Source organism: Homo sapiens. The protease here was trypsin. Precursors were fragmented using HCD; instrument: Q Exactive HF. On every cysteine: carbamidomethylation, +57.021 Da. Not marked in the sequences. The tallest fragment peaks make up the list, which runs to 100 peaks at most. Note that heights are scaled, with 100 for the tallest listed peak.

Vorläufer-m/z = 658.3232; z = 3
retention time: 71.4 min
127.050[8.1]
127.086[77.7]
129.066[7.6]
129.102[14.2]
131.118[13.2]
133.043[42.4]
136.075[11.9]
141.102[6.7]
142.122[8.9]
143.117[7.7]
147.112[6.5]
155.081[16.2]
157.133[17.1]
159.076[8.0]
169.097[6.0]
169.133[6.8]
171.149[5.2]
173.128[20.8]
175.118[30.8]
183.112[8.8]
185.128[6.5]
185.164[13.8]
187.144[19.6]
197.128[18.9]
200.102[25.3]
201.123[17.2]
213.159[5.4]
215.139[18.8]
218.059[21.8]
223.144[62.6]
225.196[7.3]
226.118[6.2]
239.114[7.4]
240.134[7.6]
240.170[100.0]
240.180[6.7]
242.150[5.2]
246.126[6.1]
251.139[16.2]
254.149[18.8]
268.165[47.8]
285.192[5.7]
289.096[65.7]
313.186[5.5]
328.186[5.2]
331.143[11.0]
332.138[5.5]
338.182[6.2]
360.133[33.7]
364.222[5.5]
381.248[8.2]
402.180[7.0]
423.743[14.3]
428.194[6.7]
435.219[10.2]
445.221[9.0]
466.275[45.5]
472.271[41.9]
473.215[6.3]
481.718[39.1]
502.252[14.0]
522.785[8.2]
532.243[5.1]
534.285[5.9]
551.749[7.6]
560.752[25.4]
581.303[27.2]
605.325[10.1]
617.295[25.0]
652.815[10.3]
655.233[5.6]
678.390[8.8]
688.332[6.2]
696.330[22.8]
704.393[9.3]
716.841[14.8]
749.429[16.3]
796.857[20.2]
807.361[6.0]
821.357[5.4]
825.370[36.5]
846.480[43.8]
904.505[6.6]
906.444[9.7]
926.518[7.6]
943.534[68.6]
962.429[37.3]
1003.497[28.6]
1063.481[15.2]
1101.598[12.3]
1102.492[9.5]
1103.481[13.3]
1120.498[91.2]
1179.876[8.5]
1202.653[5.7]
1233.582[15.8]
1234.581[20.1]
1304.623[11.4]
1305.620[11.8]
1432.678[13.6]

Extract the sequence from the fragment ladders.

Precursor record: m/z 658.3232 | charge 3+ | neutral mass 1971.948 Da.

y series, read from the C-terminus, starting from water plus a proton (19.018):
y1 175.118: +156.100 = R
y2 338.182: +163.064 = Y
y3 466.275: +128.093 = K
y4 581.303: +115.028 = D
y5 696.330: +115.027 = D
y6 825.370: +129.040 = E
y7 962.429: +137.059 = H
y8 1063.481: +101.052 = T
y9 1120.498: +57.017 = G
y10 1233.582: +113.084 = L/I
y11 1304.623: +71.041 = A
y ion 1432.678: +128.055 = a gap that may be Q, or A + G (this step gives no order)
From the last y ion to the intact peptide (MH+): 540.28 = an unassigned stretch

From a start of one proton (1.007), the b ions read from the N-terminal end:
b ion 155.081: +154.074 = a gap that may be G + P (this step gives no order)
b ion 268.165: +113.084 = L/I
b ion 381.248: +113.083 = L/I

Joining the ladders at b 381.248 and y 1432.678: 160.04 = C(+57.02)

Together the steps give [154.074]LLC[128.055]ALGTHEDDKYR, with each open stretch written as its mass. L is written for L/I.

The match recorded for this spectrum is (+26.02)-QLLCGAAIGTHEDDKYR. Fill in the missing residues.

154.074 = (+26.02)-Q (calculated 154.074)
128.055 = GA (calculated 128.059)
Whole peptide: calculated 1971.947 Da, measured 1971.948.

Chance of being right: 90%
Interpreted peaks: {"127.086": "a_1+", "129.066": "GA internal", "133.043": "immonium C(cam)", "136.075": "immonium Y", "155.081": "b_1+", "157.133": "AI-CO internal", "159.076": "GT internal", "175.118": "y_1+", "185.128": "AI internal", "200.102": "GAA internal", "218.059": "CG internal", "239.114": "TH internal", "240.170": "a_2+", "242.150": "AIG internal", "251.139": "b_2-NH3+", "268.165": "b_2+", "289.096": "CGA internal", "313.186": "GAAI internal", "331.143": "LCG internal", "338.182": "y_2+", "360.133": "CGAA internal", "364.222": "b_3-NH3+", "381.248": "b_3+", "402.180": "LCGA internal", "466.275": "y_3+", "481.718": "y_7++", "532.243": "y_8++", "551.749": "y_9-H2O++", "560.752": "y_9++", "581.303": "y_4+", "617.295": "y_10++", "652.815": "y_11++", "688.332": "y_12++", "696.330": "y_5+", "716.841": "y_13++", "796.857": "y_14++", "807.361": "y_6-H2O+", "825.370": "y_6+", "962.429": "y_7+", "1063.481": "y_8+", "1102.492": "y_9-H2O+", "1103.481": "y_9-NH3+", "1120.498": "y_9+", "1233.582": "y_10+", "1234.581": "y_10+ iso1", "1304.623": "y_11+", "1305.620": "y_11+ iso1", "1432.678": "y_13+"}